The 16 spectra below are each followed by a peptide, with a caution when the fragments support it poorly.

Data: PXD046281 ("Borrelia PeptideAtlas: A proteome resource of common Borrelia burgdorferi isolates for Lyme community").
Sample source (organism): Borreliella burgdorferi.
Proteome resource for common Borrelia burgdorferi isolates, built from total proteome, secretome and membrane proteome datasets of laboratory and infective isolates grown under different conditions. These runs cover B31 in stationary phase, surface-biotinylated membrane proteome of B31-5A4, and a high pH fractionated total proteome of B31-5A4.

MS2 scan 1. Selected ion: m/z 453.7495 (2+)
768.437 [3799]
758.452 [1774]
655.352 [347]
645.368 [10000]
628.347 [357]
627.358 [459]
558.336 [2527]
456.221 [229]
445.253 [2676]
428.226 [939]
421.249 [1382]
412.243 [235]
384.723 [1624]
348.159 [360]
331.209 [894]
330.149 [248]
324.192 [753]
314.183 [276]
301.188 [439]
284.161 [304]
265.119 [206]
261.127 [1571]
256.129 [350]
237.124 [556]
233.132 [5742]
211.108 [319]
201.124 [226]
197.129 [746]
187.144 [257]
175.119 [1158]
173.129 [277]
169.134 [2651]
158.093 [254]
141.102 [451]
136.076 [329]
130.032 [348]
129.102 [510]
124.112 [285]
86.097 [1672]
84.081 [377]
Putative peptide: M(ox)LSINGVR at M+1 [99%]
Molecular formula: C37H68N12O12S
Calculated monoisotopic mass: 904.4800 Da
Order taken from the database: G6-V7
Interpreted peaks:
- immonium L/I, 86.097
- y1-NH3, 158.093
- internal LS-CO, 173.129
- y1, 175.119
- b2-CH4SO, 197.129
- internal LS, 201.124
- a2, 233.132
- b2, 261.127
- b3-CH4SO, 284.161
- y3-NH3, 314.183
- b3-H2O, 330.149
- y3, 331.209
- b3, 348.159
- precursor-CH4SO++, 421.249
- y4-NH3, 428.226
- y4, 445.253
- y5, 558.336
- y6-H2O, 627.358
- y6-NH3, 628.347
- y6, 645.368
- y7, 758.452

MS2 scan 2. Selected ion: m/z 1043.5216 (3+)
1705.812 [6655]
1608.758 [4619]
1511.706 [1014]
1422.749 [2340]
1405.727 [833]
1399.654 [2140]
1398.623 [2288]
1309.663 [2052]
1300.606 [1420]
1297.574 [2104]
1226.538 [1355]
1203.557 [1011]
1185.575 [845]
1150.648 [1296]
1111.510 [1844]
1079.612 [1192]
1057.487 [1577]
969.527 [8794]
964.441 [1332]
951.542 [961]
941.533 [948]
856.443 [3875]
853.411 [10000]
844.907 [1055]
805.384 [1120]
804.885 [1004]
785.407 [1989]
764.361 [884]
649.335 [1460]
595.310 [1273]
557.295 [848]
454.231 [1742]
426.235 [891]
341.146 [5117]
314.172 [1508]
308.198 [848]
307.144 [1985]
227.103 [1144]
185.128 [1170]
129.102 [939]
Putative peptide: IAEVEKDAIPENLPPLTADFAEDKDVC(cam)K at M+1 [99%]
Molecular formula: C137H219N33O48S
Calculated monoisotopic mass: 3126.5431 Da
Order taken from the database: I1-A2, V4-D7, P10-N12, A21-E22, K24-V26, C27-K28
Interpreted peaks:
- y1-H2O, 129.102
- b2, 185.128
- internal PE, 227.103
- y2, 307.144
- internal LPP, 308.198
- b3, 314.172
- internal PEN, 341.146
- internal IPEN, 454.231
- internal PPLTAD, 595.310
- y5, 649.335
- y6, 764.361
- b7, 785.407
- y14++, 804.885
- y14++ isotope, 805.384
- y15++, 853.411
- b8, 856.443
- a9, 941.533
- y8, 964.441
- b9, 969.527
- y9, 1111.510
- y10, 1226.538
- y11, 1297.574
- b12, 1309.663
- y12, 1398.623
- b13-NH3, 1405.727
- b13, 1422.749
- y13, 1511.706
- y14, 1608.758
- y15, 1705.812

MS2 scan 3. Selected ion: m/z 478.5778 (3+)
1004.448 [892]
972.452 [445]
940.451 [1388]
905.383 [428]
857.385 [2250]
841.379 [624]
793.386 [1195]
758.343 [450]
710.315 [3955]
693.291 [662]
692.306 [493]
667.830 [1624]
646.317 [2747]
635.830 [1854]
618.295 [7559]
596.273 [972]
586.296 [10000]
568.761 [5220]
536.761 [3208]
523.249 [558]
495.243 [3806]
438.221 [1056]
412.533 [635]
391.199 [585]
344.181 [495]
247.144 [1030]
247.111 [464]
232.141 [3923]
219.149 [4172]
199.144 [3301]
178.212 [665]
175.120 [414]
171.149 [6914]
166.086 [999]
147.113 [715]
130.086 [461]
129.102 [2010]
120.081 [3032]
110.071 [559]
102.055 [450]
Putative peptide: VVVM(ox)NSTSPRDGR [99%]
Molecular formula: C57H100N20O21S
Calculated monoisotopic mass: 1432.7093 Da
Error: +1.6 ppm
Order taken from the database: S6-T7, S8-D11
Interpreted peaks:
- a2, 171.149
- y1, 175.120
- b2, 199.144
- y2, 232.141
- internal VM(ox), 247.111
- y6++, 344.181
- y11+++, 412.533
- y8++, 438.221
- y9++, 495.243
- y10-CH4SO++, 536.761
- y10++, 568.761
- y11-CH4SO++, 586.296
- y11++, 618.295
- y12-CH4SO++, 635.830
- y12++, 667.830
- y9-NH3, 972.452

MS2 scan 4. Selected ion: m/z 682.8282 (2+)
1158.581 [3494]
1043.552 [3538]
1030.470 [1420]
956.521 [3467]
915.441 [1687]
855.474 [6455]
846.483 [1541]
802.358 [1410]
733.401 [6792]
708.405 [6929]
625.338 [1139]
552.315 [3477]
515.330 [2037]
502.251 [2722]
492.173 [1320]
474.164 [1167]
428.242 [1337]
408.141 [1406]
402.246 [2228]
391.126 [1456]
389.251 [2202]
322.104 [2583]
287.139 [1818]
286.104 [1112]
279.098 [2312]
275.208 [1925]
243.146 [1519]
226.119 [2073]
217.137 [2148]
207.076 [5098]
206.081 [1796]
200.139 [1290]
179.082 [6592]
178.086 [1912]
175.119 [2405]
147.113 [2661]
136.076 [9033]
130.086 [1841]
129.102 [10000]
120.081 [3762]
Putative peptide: (ac)-YDSTFGVYNKK at M+1 [99%]
Molecular formula: C63H90N14O20
Calculated monoisotopic mass: 1362.6456 Da
Order taken from the database: G6-V7
Interpreted peaks:
- immonium F, 120.081
- y1-H2O, 129.102
- y1-NH3, 130.086
- immonium Y, 136.076
- y1, 147.113
- a1, 178.086
- b1, 206.081
- internal NK, 243.146
- y2, 275.208
- y3, 389.251
- b3, 408.141
- y7++, 428.242
- y4, 552.315
- y6, 708.405
- y7, 855.474
- y8, 956.521
- y9, 1043.552
- y10, 1158.581

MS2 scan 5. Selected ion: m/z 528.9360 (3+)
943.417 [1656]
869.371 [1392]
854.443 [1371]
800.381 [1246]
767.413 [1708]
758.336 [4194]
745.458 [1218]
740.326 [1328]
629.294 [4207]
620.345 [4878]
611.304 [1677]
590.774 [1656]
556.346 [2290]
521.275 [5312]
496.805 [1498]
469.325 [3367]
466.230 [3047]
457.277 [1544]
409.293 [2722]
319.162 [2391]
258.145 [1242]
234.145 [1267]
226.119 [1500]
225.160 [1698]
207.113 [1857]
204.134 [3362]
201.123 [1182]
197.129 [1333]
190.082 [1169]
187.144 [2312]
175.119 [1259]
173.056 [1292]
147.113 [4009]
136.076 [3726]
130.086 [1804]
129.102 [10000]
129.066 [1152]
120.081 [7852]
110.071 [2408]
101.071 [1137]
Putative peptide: no reliable match

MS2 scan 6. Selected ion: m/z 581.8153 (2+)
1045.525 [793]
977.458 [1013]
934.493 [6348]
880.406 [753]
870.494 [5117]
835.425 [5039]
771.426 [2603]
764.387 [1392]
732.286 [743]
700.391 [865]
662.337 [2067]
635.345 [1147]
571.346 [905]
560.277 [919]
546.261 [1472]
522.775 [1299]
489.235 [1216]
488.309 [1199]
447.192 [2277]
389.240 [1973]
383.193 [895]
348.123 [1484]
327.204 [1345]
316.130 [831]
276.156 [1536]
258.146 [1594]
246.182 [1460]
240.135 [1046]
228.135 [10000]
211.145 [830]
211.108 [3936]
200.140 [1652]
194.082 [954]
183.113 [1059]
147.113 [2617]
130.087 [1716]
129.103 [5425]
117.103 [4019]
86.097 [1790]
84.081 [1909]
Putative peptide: VQVAEM(ox)VIEK at M+1 [99%]
Molecular formula: C50H88N12O17S
Calculated monoisotopic mass: 1160.6111 Da
Order taken from the database: V1-Q2
Interpreted peaks:
- immonium K-NH3, 84.081
- immonium L/I, 86.097
- y1-H2O, 129.103
- y1-NH3, 130.087
- y1, 147.113
- a2, 200.140
- b2-NH3, 211.108
- b2, 228.135
- y2-H2O, 258.146
- y2, 276.156
- b3, 327.204
- internal AEM(ox), 348.123
- y3, 389.240
- internal VAEM(ox), 447.192
- y4, 488.309
- internal EM(ox)VI, 489.235
- y9-H2O++, 522.775
- y5-CH4SO, 571.346
- y5, 635.345
- y6-CH4SO, 700.391
- y6, 764.387
- y7-CH4SO, 771.426
- y7, 835.425
- y8-CH4SO, 870.494
- y8, 934.493
- y9-NH3, 1045.525

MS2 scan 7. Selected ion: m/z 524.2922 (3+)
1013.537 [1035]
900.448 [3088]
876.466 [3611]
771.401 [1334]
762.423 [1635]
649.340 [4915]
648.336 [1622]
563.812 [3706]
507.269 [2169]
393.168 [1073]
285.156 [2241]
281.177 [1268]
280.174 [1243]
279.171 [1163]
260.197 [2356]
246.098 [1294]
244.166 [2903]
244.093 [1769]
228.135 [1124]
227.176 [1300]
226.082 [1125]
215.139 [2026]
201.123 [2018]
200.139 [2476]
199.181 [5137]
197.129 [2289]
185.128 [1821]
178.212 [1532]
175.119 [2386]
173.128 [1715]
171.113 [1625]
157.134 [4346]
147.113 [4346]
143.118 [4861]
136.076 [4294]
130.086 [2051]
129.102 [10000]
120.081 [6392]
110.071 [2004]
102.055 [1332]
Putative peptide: no reliable match

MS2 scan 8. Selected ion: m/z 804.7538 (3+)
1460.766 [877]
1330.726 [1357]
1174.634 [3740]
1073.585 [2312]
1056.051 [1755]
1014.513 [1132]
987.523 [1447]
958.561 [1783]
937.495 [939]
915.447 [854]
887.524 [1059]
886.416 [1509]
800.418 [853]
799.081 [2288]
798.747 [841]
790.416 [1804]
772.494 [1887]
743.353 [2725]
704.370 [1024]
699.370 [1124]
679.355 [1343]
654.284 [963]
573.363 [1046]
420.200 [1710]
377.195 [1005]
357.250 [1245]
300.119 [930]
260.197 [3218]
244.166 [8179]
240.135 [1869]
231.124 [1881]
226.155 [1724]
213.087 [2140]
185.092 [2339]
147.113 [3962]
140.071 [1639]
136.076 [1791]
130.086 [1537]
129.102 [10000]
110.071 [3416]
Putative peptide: no confident match

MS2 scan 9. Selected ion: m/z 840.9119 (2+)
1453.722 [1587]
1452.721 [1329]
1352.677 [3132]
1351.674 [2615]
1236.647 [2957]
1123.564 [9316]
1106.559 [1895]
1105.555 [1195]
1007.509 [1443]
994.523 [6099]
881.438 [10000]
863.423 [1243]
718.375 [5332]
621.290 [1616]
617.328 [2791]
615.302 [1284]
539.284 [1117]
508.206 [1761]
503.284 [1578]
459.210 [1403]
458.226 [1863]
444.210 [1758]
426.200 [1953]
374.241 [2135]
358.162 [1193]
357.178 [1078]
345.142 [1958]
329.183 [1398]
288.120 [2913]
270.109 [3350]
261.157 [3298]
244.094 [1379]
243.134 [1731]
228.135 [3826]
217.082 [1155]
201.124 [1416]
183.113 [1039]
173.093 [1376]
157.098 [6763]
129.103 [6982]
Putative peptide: GVATDIEIYTNELNK at M+1 [90%]
Molecular formula: C73H118N18O27
Calculated monoisotopic mass: 1678.8414 Da
Order taken from the database: G1-V2, N14-K15
Interpreted peaks:
- a2, 129.103
- b2, 157.098
- internal AT, 173.093
- internal TD, 217.082
- b3, 228.135
- internal IE, 243.134
- internal NE, 244.094
- y2, 261.157
- internal ATD-H2O, 270.109
- internal ATD, 288.120
- b4, 329.183
- internal TNE, 345.142
- internal NEL, 357.178
- internal DIE, 358.162
- y3, 374.241
- b5-H2O, 426.200
- b5, 444.210
- internal TNEL, 458.226
- internal TDIE, 459.210
- y4, 503.284
- internal YTNE, 508.206
- b6-H2O, 539.284
- y5, 617.328
- y6, 718.375
- y7-H2O, 863.423
- y7, 881.438
- y8, 994.523
- y9-H2O, 1105.555
- y9-H2O isotope, 1106.559
- y9, 1123.564
- y10, 1236.647
- y11, 1351.674
- y11 isotope, 1352.677
- y12, 1452.721
- y12 isotope, 1453.722

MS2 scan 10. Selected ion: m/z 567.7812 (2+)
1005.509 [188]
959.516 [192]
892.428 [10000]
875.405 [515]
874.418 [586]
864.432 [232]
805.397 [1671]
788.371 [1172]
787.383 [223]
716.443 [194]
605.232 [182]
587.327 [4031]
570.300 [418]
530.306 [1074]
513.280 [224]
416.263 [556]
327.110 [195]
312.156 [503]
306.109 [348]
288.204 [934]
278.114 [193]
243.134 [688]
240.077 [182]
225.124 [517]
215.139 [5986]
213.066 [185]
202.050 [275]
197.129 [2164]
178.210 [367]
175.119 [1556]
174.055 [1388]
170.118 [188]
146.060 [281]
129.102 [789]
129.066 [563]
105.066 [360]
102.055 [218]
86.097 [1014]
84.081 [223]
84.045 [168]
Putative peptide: not identified

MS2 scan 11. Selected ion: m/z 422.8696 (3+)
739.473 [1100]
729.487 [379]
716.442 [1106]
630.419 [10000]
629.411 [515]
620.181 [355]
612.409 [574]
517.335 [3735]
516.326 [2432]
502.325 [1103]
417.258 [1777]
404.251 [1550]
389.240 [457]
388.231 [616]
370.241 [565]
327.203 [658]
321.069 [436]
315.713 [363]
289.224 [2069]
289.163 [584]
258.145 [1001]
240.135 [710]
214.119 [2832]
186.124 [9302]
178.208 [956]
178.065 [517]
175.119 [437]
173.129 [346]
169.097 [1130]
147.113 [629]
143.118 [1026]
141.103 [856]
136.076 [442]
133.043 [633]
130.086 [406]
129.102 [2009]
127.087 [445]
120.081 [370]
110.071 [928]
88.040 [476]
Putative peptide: unknown

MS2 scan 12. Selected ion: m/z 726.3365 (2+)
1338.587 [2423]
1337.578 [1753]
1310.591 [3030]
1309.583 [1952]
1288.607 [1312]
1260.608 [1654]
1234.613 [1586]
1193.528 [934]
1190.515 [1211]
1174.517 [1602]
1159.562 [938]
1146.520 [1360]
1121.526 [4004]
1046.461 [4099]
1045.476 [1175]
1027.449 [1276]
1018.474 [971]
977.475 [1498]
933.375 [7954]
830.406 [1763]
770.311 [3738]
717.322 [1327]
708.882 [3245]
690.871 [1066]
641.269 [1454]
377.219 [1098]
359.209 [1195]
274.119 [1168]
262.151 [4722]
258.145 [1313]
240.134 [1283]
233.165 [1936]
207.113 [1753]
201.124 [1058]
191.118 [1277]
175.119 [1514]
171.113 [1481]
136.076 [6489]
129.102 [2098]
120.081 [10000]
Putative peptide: no confident match

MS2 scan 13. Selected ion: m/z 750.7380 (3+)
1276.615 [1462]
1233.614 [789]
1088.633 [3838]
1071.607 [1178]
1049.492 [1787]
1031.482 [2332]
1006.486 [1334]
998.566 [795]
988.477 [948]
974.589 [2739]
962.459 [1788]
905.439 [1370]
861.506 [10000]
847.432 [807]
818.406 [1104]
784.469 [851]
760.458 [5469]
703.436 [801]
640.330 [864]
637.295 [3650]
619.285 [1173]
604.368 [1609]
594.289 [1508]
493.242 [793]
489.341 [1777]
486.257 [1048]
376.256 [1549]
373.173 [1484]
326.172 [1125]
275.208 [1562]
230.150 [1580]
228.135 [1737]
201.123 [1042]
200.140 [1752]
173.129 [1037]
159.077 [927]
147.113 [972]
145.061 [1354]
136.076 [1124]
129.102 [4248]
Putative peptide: (ac)-TGGSKYPLDSLNITGVDLTKK at M+1 [98%]
Molecular formula: C99H165N25O34
Calculated monoisotopic mass: 2248.1951 Da
Order taken from the database: T1-L11
Interpreted peaks:
- y1-H2O, 129.102
- immonium Y, 136.076
- internal GS, 145.061
- y1, 147.113
- internal TG, 159.077
- internal SL-CO, 173.129
- internal LN-CO, 200.140
- internal SL, 201.123
- internal LN, 228.135
- internal TK, 230.150
- y2, 275.208
- internal PLD, 326.172
- internal TGVD, 373.173
- y3, 376.256
- y4, 489.341
- y5, 604.368
- internal PLDSLN, 640.330
- y6, 703.436
- y7, 760.458
- y8, 861.506
- y9, 974.589
- y10-NH3, 1071.607
- y10, 1088.633

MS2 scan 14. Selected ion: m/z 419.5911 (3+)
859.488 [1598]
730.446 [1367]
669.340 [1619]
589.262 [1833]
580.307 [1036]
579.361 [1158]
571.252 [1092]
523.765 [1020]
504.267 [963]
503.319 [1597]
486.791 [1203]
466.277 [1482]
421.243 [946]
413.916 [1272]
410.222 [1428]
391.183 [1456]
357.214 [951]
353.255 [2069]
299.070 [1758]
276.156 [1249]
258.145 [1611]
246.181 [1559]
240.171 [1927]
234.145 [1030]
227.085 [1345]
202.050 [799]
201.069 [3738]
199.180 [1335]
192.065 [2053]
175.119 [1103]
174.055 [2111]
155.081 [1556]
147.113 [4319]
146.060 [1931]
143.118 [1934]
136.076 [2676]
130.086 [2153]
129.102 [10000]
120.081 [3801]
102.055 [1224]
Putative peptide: no confident match

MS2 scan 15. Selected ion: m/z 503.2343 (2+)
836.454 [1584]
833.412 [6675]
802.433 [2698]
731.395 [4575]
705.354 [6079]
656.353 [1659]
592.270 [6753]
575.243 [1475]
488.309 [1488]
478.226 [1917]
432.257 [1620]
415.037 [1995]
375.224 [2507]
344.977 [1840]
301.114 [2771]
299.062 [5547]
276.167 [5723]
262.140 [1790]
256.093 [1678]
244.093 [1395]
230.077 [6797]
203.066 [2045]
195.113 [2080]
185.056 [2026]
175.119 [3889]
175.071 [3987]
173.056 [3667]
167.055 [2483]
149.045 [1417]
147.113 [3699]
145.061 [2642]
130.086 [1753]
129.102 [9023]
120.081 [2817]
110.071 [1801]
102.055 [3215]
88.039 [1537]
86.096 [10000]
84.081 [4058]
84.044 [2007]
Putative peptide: (ac)-EGALNSDTR at M+1 [90%]
Molecular formula: C39H65N13O18
Calculated monoisotopic mass: 1003.4571 Da
Order taken from the database: G2-A3, S6-D7
Interpreted peaks:
- immonium E-H2O, 84.044
- immonium L/I, 86.096
- immonium D, 88.039
- immonium E, 102.055
- y1, 175.119
- y2, 276.167
- y4, 478.226
- y5-NH3, 575.243
- y5, 592.270
- y6, 705.354
- y8, 833.412

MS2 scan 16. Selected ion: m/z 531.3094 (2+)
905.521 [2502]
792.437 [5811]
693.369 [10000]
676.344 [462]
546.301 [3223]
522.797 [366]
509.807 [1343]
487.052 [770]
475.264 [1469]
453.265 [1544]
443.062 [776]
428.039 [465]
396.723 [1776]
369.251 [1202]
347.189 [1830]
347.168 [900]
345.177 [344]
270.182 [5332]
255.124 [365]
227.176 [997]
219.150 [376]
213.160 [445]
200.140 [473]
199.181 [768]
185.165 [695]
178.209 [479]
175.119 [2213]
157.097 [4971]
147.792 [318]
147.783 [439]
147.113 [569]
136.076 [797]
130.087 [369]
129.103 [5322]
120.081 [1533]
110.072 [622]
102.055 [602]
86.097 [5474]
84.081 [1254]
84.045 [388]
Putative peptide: (ac)-ILVFAKGDR at M+1 [90%]
Molecular formula: C49H81N13O13
Calculated monoisotopic mass: 1059.6077 Da
Order taken from the database: G7-D8
Interpreted peaks:
- immonium K-NH3, 84.081
- immonium L/I, 86.097
- immonium F, 120.081
- y1, 175.119
- internal LV-CO, 185.165
- internal AK, 200.140
- internal LV, 213.160
- y3, 347.168
- y6++, 347.189
- y7++, 396.723
- y8++, 453.265
- y4, 475.264
- y5, 546.301
- y6-NH3, 676.344
- y6, 693.369
- y7, 792.437
- y8, 905.521